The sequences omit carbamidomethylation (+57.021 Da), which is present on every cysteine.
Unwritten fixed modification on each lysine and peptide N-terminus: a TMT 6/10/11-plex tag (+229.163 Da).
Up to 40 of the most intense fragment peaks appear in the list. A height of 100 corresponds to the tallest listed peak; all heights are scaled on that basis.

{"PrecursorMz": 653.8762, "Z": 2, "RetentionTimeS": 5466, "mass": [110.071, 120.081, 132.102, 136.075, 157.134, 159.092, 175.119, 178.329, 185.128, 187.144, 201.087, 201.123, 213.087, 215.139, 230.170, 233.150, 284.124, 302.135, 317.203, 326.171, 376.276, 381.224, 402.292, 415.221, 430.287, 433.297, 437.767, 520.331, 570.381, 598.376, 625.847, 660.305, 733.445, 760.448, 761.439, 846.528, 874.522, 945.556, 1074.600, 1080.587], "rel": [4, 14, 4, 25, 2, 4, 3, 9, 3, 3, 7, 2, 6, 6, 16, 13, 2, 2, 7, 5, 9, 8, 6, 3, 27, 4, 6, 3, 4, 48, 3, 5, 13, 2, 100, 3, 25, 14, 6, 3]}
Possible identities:
#1 SIPAYLAETL [99%]
Modified residues: only the fixed ones; Calculated mass: 1305.7383 Da; Share of listed intensity explained: 79%; Species: Homo sapiens; Specificity: one end was not made by the enzyme; Stretches of unproven order: P3-A4
Fragment matches: y(1) at 132.102; imm Y at 136.075; LA-CO internal at 157.134; LA internal at 185.128; AE internal at 201.087; y(2)-H2O at 215.139; intact tag at 230.170; y(2) at 233.150; AET-H2O internal at 284.124; AET internal at 302.135; b(1) at 317.203; a(2) at 402.292; y(4)-H2O at 415.221; b(2) at 430.287; a(4) at 570.381; b(4) at 598.376; a(5) at 733.445; b(5) at 761.439; a(6) at 846.528; b(6) at 874.522; b(7) at 945.556; b(8) at 1074.600

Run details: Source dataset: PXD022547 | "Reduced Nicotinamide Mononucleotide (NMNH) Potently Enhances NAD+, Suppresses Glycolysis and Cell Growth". Source species: Homo sapiens. Sample details: material: cultured cells. The proteins had been digested by trypsin. MS2 spectra: HCD, acquired on Orbitrap Fusion Lumos.